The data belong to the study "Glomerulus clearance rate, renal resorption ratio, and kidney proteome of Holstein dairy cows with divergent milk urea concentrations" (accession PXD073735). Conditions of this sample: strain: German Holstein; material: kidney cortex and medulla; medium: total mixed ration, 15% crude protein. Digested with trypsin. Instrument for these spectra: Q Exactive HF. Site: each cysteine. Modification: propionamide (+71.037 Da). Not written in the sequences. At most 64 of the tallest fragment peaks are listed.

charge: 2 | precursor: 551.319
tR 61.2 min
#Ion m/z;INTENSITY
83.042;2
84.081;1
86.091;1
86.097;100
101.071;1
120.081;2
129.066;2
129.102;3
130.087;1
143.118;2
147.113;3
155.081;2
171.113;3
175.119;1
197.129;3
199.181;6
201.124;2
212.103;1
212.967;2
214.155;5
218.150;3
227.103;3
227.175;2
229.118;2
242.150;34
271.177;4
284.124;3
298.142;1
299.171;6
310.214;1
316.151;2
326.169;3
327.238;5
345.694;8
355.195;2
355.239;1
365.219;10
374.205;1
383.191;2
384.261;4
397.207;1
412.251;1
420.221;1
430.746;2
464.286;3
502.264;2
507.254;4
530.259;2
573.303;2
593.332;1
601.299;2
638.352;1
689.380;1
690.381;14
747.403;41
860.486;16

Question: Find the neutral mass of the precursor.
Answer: Result 1100.623 Da; calc: (m/z − 1.00728) × 2.

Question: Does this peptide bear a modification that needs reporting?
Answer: No.

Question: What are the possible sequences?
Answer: AGIIGPEVFAK (confidence 99%)

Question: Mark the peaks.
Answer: y_1 = 147.113 | y_2 = 218.150 | y_3 = 365.219 | y_4 = 464.286 | y_5 = 593.332 | y_6 = 690.381 | y_6^2 = 345.694 | y_7 = 747.403 | y_7^2 = 374.205 | y_8 = 860.486 | y_8^2 = 430.746 | b_2 = 129.066 | b_3 = 242.150 | b_4 = 355.239 | b_5 = 412.251 | b_7 = 638.352 | y_1-H2O = 129.102 | y_1-NH3 = 130.087 | y_2-NH3 = 201.124 | a_2 = 101.071 | a_3 = 214.155 | a_4 = 327.238 | a_5 = 384.261 | internal-GI-CO = 143.118 | internal-GP = 155.081 | internal-GI = 171.113 | internal-II-CO = 199.181 | internal-PE = 227.103 | internal-II = 227.175 | internal-EV = 229.118 | internal-GPE = 284.124 | internal-PEV = 326.169 | internal-GPEV = 383.191 | internal-IGPE = 397.207 | K-NH3 immonium = 84.081 | L/I immonium = 86.097 | F immonium = 120.081

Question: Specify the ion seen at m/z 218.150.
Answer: m/z 218.150 is labelled y_2, which refers to the last 2 residues (AK), charge 1+.